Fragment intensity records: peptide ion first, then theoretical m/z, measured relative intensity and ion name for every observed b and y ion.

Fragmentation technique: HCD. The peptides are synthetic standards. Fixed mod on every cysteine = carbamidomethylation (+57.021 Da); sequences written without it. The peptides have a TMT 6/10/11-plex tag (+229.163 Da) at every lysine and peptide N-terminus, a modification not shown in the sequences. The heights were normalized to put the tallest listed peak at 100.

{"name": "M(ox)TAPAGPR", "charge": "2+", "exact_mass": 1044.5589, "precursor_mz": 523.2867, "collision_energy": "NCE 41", "Mz": [175.12,272.17,329.19,377.21,478.25,497.28,549.29,568.32,669.37,774.40], "rel": [25.0,4.0,5.0,3.0,7.0,17.0,10.0,100.0,40.0,6.0], "annotation": ["y1","y2","y3","b1","b2","y5","b3","y6","y7","b6"]}

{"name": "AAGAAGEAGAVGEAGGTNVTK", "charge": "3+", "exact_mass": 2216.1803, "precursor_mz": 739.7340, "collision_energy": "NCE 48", "Mz": [301.21,372.24,376.28,429.27,477.32,500.30,571.34,576.39,628.36,690.43,757.40,791.48,828.44,848.50,885.46,905.53,956.50,976.56,1055.57,1112.59,1162.63], "rel": [28.0,23.0,55.0,34.0,90.0,97.0,100.0,21.0,98.0,14.0,90.0,4.0,20.0,5.0,44.0,11.0,24.0,3.0,2.0,1.0,2.0], "annotation": ["b1","b2","y1","b3","y2","b4","b5","y3","b6","y4","b7","y5","b8","y6","b9","y7","b10","y8","b11","b12","y10"]}

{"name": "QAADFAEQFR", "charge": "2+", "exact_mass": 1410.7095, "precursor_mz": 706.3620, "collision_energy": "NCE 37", "Mz": [175.12,322.19,358.23,429.27,450.25,500.30,579.29,615.33,650.33,762.40,797.39,833.44,912.42,962.48,983.46,1054.50,1090.54], "rel": [49.0,12.0,55.0,27.0,31.0,15.0,4.0,98.0,8.0,44.0,100.0,41.0,11.0,38.0,17.0,43.0,16.0], "annotation": ["y1","y2","b1","b2","y3","b3","y4","b4","y5","b5","y6","b6","y7","b7","y8","y9","b8"]}

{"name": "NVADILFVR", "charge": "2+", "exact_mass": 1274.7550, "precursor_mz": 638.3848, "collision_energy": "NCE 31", "Mz": [175.12,274.19,344.21,421.26,443.28,514.32,534.34,629.35,647.42,742.43,762.45,833.49,855.51,932.56,1002.58,1101.65], "rel": [33.0,3.0,16.0,3.0,12.0,7.0,4.0,100.0,94.0,35.0,6.0,21.0,47.0,18.0,32.0,15.0], "annotation": ["y1","y2","b1","y3","b2","b3","y4","b4","y5","b5","y6","y7","b6","y8","b7","b8"]}

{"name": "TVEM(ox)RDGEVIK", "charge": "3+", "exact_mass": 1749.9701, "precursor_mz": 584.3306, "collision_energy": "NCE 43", "Mz": [245.18,331.22,376.28,430.29,489.36,523.31,559.33,582.28,588.43,717.47,774.49,889.52], "rel": [2.0,37.0,100.0,40.0,71.0,12.0,58.0,3.0,32.0,6.0,18.0,10.0], "annotation": ["y2²⁺","b1","y1","b2","y2","y7²⁺","b3","b8²⁺","y3","y4","y5","y6"]}

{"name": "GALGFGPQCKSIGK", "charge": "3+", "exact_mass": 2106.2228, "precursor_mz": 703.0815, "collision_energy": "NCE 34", "Mz": [120.08,287.19,358.23,376.28,433.30,471.31,495.84,528.33,546.38,575.85,633.41,675.40,688.41,716.92,732.42,737.92,781.43,790.46,818.97,829.48,837.97,866.48,875.51,911.03,957.54,990.67], "rel": [6.0,30.0,75.0,41.0,88.0,68.0,25.0,52.0,32.0,42.0,67.0,61.0,83.0,100.0,60.0,60.0,38.0,37.0,82.0,7.0,30.0,19.0,47.0,8.0,15.0,9.0], "annotation": ["imm. F","b1","b2","y1","y2","b3","y5²⁺","b4","y3","y6²⁺","y4","b5","y8²⁺","y9²⁺","b6","b10²⁺","b11²⁺","y10²⁺","y11²⁺","b7","b12²⁺","b13²⁺","y12²⁺","y13²⁺","b8","y5"]}

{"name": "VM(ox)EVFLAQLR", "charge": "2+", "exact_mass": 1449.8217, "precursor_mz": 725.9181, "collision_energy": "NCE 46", "Mz": [175.12,288.20,329.24,416.26,476.27,487.30,600.38,605.32,704.39,747.45,846.52,851.45,964.54,975.56], "rel": [100.0,17.0,44.0,9.0,7.0,17.0,9.0,22.0,18.0,12.0,21.0,15.0,2.0,14.0], "annotation": ["y1","y2","b1","y3","b2","y4","y5","b3","b4","y6","y7","b5","b6","y8"]}

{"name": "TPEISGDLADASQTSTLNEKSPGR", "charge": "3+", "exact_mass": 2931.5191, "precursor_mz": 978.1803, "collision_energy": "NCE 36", "Mz": [175.12,232.14,329.19,331.22,387.25,416.23,451.77,508.79,557.31,565.33,615.85,659.37,670.40,709.89,757.43,773.48,773.92,814.45,817.44,852.96,902.53,910.47,929.48,945.99,1002.53,1016.57,1042.56,1060.05,1088.56,1113.60,1129.65,1132.07,1188.61,1228.63,1230.70,1253.14,1259.16,1299.66,1301.66,1302.67,1317.73,1379.71,1386.69,1418.78,1514.75,1546.84,1633.87,1704.91,1819.93,1890.97], "rel": [11.0,2.0,24.0,100.0,22.0,18.0,4.0,5.0,40.0,5.0,5.0,8.0,33.0,14.0,11.0,12.0,9.0,7.0,15.0,84.0,11.0,13.0,76.0,16.0,46.0,21.0,17.0,4.0,14.0,16.0,12.0,31.0,17.0,44.0,15.0,4.0,3.0,15.0,81.0,13.0,26.0,14.0,8.0,23.0,2.0,8.0,12.0,8.0,5.0,3.0], "annotation": ["y1","y2","y3","b1","y5²⁺","y4","y6²⁺","y7²⁺","b3","y8²⁺","y9²⁺","y10²⁺","b4","y11²⁺","b5","y5","y12²⁺","b6","y13²⁺","y14²⁺","y6","y15²⁺","b7","y16²⁺","y17²⁺","y7","b8","y18²⁺","y19²⁺","b9","y8","y20²⁺","y21²⁺","b10","y9","y22²⁺","b20²⁺","b11","y23²⁺","b21²⁺","y10","b23²⁺","b12","y11","b13","y12","y13","y14","y15","y16"]}